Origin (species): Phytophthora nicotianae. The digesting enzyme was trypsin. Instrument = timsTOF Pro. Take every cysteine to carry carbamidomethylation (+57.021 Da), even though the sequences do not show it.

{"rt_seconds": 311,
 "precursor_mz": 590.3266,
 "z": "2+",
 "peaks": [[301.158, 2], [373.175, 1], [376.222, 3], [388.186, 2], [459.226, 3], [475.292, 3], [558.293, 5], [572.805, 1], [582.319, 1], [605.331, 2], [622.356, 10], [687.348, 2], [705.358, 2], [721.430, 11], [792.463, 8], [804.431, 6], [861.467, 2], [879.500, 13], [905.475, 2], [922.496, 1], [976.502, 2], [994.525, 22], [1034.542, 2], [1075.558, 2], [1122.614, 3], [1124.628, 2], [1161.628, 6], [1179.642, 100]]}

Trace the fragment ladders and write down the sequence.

The precursor ion at m/z 590.3266 carries charge 2+, so its neutral mass is 1178.639 Da.

y ions, from the C-terminus, starting at water plus a proton (19.018):
y? 376.222: +357.204 = an open gap
y? 475.292: +99.070 = V
y? 622.356: +147.064 = F
y? 721.430: +99.074 = V
y? 792.463: +71.033 = A
y? 879.500: +87.037 = S
y? 994.525: +115.025 = D
y? 1122.614: +128.089 = K
Intact peptide (MH+) less the final y ion: 57.03 = G

Beginning at a proton (1.007), read the b ions from the N-terminus:
b? 301.158: +300.151 = an open gap
b? 388.186: +87.028 = S
b? 459.226: +71.040 = A
b? 558.293: +99.067 = V
b? 705.358: +147.065 = F
b? 804.431: +99.073 = V
b? 905.475: +101.044 = T
Last b -> MH+ - H2O (whole peptide): 256.16 = maybe K + Q; order not shown

What the steps support is GKDSAVFVT[256.16 Da]; they leave the rest open.

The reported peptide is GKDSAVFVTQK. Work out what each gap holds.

256.16 Da is QK, whose residues add up to 256.154.
Calculated mass 1178.630 Da; observed 1178.639 Da.

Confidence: 99%
Ions assigned: b3 (301.158), int. DSAV (373.175), y3 (376.222), b4 (388.186), b5 (459.226), y4 (475.292), b6 (558.293), y5-NH3 (605.331), y5 (622.356), b7-H2O (687.348), b7 (705.358), y6 (721.430), y7 (792.463), b8 (804.431), y8 (879.500), b9 (905.475), y9-H2O (976.502), y9 (994.525), y10 (1122.614), p (1179.642)